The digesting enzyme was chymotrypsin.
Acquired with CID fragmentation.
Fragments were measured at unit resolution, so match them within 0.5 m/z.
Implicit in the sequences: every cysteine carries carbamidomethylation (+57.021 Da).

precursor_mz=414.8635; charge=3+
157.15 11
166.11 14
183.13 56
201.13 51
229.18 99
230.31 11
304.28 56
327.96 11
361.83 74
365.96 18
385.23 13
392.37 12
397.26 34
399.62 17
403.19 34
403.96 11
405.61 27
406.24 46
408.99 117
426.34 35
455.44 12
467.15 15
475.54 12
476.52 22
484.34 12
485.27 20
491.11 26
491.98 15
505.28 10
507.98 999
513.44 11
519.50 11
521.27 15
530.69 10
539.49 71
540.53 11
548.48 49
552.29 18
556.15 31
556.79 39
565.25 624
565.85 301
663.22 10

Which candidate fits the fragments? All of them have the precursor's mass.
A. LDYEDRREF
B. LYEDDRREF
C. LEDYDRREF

Which one? A, LDYEDRREF.

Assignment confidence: 0.99
Ions assigned:
507.98 y7^2
565.25 y8^2
408.99 parent-H2O^3
229.18 b2
361.83 y5^2
539.49 b8^2
304.28 y4^2
201.13 a2
426.34 y6^2